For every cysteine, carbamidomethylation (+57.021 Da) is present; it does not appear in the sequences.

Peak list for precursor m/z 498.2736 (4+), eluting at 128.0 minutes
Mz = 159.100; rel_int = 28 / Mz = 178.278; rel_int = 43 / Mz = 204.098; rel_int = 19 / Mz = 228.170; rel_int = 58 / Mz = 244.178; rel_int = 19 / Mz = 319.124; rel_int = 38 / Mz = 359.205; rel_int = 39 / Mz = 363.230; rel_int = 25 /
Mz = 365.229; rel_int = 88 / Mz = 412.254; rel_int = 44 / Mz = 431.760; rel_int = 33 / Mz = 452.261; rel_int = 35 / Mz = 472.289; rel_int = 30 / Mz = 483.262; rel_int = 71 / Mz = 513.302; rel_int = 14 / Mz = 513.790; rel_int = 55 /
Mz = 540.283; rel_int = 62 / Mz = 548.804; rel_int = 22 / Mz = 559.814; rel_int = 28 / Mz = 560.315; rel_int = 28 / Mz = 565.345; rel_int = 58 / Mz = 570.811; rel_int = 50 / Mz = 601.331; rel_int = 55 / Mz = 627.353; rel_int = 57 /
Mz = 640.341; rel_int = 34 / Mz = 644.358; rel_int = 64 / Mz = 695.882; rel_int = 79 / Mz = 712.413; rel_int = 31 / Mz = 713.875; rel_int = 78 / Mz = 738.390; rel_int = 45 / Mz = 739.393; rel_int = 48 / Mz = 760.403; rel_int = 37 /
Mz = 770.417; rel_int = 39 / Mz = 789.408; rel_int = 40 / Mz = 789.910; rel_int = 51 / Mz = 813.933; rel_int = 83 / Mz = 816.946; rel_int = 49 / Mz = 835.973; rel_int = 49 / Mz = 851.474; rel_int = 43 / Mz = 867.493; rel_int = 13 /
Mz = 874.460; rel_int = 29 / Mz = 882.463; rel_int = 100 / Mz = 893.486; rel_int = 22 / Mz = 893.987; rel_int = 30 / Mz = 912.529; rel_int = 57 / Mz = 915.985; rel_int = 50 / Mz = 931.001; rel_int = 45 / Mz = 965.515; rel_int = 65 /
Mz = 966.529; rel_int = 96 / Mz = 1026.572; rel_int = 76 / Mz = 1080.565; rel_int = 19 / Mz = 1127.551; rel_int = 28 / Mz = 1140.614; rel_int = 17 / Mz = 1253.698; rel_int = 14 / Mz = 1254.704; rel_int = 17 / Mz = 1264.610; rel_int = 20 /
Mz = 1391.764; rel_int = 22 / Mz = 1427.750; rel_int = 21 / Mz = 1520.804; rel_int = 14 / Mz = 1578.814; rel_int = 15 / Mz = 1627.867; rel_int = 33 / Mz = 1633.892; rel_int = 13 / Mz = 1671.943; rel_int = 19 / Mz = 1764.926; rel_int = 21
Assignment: IPHSIFSLNNLHELDLK
P(correct): 0.99
Modified residues: none | Monoisotopic mass: 1989.0684 Da | Error: -1.5 ppm | Cleavages seen: 14 of 16 | Species: Mus musculus | Order not fixed by the main ion series: I1-P2, S7-L8
Annotation:
Mz = 159.100; rel_int = 28; label = unassigned / Mz = 178.278; rel_int = 43; label = unassigned / Mz = 204.098; rel_int = 19; label = unassigned / Mz = 228.170; rel_int = 58; label = c2+ / Mz = 244.178; rel_int = 19; label = z2+ / Mz = 319.124; rel_int = 38; label = unassigned / Mz = 359.205; rel_int = 39; label = z3+ / Mz = 363.230; rel_int = 25; label = unassigned /
Mz = 365.229; rel_int = 88; label = c3+ / Mz = 412.254; rel_int = 44; label = unassigned / Mz = 431.760; rel_int = 33; label = unassigned / Mz = 452.261; rel_int = 35; label = c4+ / Mz = 472.289; rel_int = 30; label = z4+ / Mz = 483.262; rel_int = 71; label = z8++ / Mz = 513.302; rel_int = 14; label = unassigned / Mz = 513.790; rel_int = 55; label = c9++ /
Mz = 540.283; rel_int = 62; label = z9++ / Mz = 548.804; rel_int = 22; label = unassigned / Mz = 559.814; rel_int = 28; label = unassigned / Mz = 560.315; rel_int = 28; label = unassigned / Mz = 565.345; rel_int = 58; label = c5+ / Mz = 570.811; rel_int = 50; label = c10++ / Mz = 601.331; rel_int = 55; label = z5+ / Mz = 627.353; rel_int = 57; label = c11++ /
Mz = 640.341; rel_int = 34; label = z11++ / Mz = 644.358; rel_int = 64; label = unassigned / Mz = 695.882; rel_int = 79; label = c12++ / Mz = 712.413; rel_int = 31; label = c6+ / Mz = 713.875; rel_int = 78; label = z12++ / Mz = 738.390; rel_int = 45; label = z6+ / Mz = 739.393; rel_int = 48; label = z6+H+ / Mz = 760.403; rel_int = 37; label = c13++ /
Mz = 770.417; rel_int = 39; label = z13++ / Mz = 789.408; rel_int = 40; label = unassigned / Mz = 789.910; rel_int = 51; label = unassigned / Mz = 813.933; rel_int = 83; label = z14++ / Mz = 816.946; rel_int = 49; label = c14++ / Mz = 835.973; rel_int = 49; label = unassigned / Mz = 851.474; rel_int = 43; label = z7+ / Mz = 867.493; rel_int = 13; label = y7+ /
Mz = 874.460; rel_int = 29; label = c15++ / Mz = 882.463; rel_int = 100; label = z15++ / Mz = 893.486; rel_int = 22; label = unassigned / Mz = 893.987; rel_int = 30; label = unassigned / Mz = 912.529; rel_int = 57; label = c8+ / Mz = 915.985; rel_int = 50; label = unassigned / Mz = 931.001; rel_int = 45; label = c16++ / Mz = 965.515; rel_int = 65; label = z8+ /
Mz = 966.529; rel_int = 96; label = z8+H+ / Mz = 1026.572; rel_int = 76; label = c9+ / Mz = 1080.565; rel_int = 19; label = z9+H+ / Mz = 1127.551; rel_int = 28; label = unassigned / Mz = 1140.614; rel_int = 17; label = c10+ / Mz = 1253.698; rel_int = 14; label = c11+ / Mz = 1254.704; rel_int = 17; label = c11+ isotope / Mz = 1264.610; rel_int = 20; label = unassigned /
Mz = 1391.764; rel_int = 22; label = unassigned / Mz = 1427.750; rel_int = 21; label = z12+H+ / Mz = 1520.804; rel_int = 14; label = unassigned / Mz = 1578.814; rel_int = 15; label = unassigned / Mz = 1627.867; rel_int = 33; label = z14+H+ / Mz = 1633.892; rel_int = 13; label = unassigned / Mz = 1671.943; rel_int = 19; label = unassigned / Mz = 1764.926; rel_int = 21; label = z15+H+

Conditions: The material is from Mus musculus. Sample conditions: material: hippocampal synaptosomes; treatment: DSSO cross-linking. The enzyme used for digestion was trypsin. Fragment spectra were generated by ETD and measured on LTQ Orbitrap.